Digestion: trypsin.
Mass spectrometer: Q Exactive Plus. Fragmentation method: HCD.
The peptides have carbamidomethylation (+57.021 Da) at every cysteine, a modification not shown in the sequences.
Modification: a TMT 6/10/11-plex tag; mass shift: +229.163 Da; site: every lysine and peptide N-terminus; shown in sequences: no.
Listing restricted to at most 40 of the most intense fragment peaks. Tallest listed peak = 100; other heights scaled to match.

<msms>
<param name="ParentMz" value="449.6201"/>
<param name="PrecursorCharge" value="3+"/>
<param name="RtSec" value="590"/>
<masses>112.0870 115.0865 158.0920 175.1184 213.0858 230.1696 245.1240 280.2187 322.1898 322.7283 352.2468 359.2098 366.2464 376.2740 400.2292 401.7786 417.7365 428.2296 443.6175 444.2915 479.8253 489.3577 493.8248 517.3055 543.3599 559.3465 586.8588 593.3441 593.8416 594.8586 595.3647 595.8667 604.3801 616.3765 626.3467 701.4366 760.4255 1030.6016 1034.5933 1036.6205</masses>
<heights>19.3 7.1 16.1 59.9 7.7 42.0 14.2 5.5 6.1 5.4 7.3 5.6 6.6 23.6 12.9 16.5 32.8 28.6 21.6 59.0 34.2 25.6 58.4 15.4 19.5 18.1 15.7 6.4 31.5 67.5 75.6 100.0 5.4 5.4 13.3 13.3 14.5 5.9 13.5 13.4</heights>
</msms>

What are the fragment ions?
112.09 (imm R-NH3), 158.09 (y1-NH3), 175.12 (y1), 230.17 (whole tag), 245.12 (y2-NH3), 322.73 (b2^2+), 366.25 (b3^2+), 443.62 (precursor-H2O^3+), 444.29 (b5^2+), 493.82 (b6^2+), 517.31 (y5), 543.36 (b7^2+), 616.38 (y6), 760.43 (y8)

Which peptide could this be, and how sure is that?
1. KGSVGVVSR	0.99

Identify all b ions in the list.
b2, b3, b5, b6 and b7.

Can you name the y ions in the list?
y1, y5, y6 and y8.

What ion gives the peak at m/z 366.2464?
Ion b3^2+ is the peak at m/z 366.2464: the first 3 residues (KGS), charge 2+.